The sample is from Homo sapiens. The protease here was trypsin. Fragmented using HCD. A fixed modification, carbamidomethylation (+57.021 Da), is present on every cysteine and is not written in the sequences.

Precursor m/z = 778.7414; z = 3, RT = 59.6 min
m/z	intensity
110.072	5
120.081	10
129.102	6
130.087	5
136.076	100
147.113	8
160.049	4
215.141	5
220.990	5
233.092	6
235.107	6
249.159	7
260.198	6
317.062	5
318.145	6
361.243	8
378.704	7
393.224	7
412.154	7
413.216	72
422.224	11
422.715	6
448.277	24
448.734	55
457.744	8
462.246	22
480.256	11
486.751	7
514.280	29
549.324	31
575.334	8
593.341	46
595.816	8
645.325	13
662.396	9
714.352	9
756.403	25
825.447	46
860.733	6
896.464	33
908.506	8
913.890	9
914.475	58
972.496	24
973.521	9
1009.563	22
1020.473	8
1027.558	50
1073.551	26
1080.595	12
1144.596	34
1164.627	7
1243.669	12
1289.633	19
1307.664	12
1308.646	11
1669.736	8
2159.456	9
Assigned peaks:
y1	147.113
y2	260.198
y3	361.243
y4	448.277
y5	549.324
y6	662.396
y8	972.496
y8^2+	486.751
y9	1073.551
y10	1144.596
y11	1307.664
b4	393.224
b5	480.256
b6	593.341
b7	756.403
b7^2+	378.704
b8^2+	422.224
b9	914.475
b9^2+	457.744
b10	1027.558
b10^2+	514.280
b11^2+	595.816
y1-H2O	129.102
y1-NH3	130.087
y8-CH4SO	908.506
y10-CH4SO	1080.595
y11-H2O	1289.633
y11-H2O^2+	645.325
b5-H2O	462.246
b6-H2O	575.334
b8-H2O^2+	413.216
b9-H2O	896.464
b9-H2O^2+	448.734
b10-H2O	1009.563
b12-H2O	1243.669
internal-IT	215.141
internal-YA	235.107
internal-TM(+15.99)Y	412.154
H immonium	110.072
Y immonium	136.076
First choice: HAALSIYSALYATM(+15.99)YITSTIK 99%
Modifications: oxidation on M14
Elemental formula: C107H168N24O32S
Calculated mass: 2333.1977 Da
Precursor mass error: +2.0 ppm
Bond coverage: 16 of 20
Source protein: Phospholipid phosphatase-related protein type 1 (PLPPR1, Q8TBJ4)
Residues: 200-220
Taxon: Homo sapiens
Residues whose order the peaks leave open: H1-L4, M14-Y15